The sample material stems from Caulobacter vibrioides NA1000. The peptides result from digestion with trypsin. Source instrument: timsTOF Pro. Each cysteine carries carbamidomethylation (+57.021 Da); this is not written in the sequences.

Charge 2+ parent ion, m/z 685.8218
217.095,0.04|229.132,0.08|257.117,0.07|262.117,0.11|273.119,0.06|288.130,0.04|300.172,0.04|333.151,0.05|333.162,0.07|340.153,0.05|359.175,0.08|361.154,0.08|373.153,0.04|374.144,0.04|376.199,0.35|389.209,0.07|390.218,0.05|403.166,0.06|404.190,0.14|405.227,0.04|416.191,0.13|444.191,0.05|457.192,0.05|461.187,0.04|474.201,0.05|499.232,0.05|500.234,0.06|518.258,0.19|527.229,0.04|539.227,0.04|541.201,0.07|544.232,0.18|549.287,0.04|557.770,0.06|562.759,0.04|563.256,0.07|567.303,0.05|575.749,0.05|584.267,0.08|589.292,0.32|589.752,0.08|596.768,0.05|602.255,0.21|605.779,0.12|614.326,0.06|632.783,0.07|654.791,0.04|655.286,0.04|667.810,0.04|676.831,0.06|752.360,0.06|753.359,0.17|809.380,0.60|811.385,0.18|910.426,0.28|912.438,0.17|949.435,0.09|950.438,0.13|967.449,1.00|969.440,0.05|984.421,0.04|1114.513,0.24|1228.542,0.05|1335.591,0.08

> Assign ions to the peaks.
229.132 = a3 | 262.117 = internal NF | 273.119 = y2-NH3 | 376.199 = a4 | 389.209 = y3 | 404.190 = b4 | 444.191 = b5-NH3 | 518.258 = y4 | 557.770 = y10++ | 589.292 = y5 | 602.255 = b7-NH3 | 605.779 = y11-H2O++ | 752.360 = y6 | 809.380 = y7 | 910.426 = y8 | 949.435 = y9-H2O | 967.449 = y9 | 1114.513 = y10 | 1228.542 = y11

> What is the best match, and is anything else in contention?
AANFGTGYAEVDR (prob. 99%)

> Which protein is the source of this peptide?
Translocation and assembly module TamB C-terminal domain-containing protein (CCNA_01676, A0A0H3C8I6), residues 512 to 524.

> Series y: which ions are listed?
y3, y4, y5, y6, y7, y8, y9, y10 and y11.

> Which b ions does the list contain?
b4.